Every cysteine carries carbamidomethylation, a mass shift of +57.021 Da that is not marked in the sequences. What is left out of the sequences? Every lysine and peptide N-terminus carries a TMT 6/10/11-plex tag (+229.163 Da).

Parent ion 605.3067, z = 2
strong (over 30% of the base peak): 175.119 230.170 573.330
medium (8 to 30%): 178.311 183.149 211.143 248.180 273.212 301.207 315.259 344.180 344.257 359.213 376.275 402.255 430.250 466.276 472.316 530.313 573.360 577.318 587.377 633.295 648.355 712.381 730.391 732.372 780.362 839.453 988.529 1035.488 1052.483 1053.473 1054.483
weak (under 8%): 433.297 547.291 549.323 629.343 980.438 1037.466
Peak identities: {"175.12": "y1", "230.17": "intact tag", "273.21": "a1", "301.21": "b1", "402.26": "a2", "430.25": "b2", "549.32": "a3", "577.32": "b3", "633.30": "y6", "648.36": "b4", "780.36": "y7", "1035.49": "b8"}
Interpretation: AEFATGNDR
Posterior probability: 99%
PTMs: only the fixed ones | Molecular formula: C48[13C]4H81N14[15N]O18 | Monoisotopic mass: 1208.5989 Da | Precursor error: -0.0 ppm | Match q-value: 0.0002 | From protein: 14-3-3 protein epsilon (Ywhae, P62259) | Protein positions: 133-141 | Organism: Mus musculus | Measured neutral mass: 1208.599 Da | Stretches of unproven order: T5-D8

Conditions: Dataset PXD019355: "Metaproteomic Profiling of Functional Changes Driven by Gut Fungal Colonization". The sample material stems from Mus musculus. Jejunal tissue lysed by bead-beating, trypsin digested, TMT 6-plex labelled, C18 nanoLC 120 min gradient, Orbitrap Fusion Lumos with MS2 and MS3 (SPS) acquisition. The sample: material: jejunal tissue. Digest: trypsin. Instrument: Orbitrap Fusion Lumos, HCD.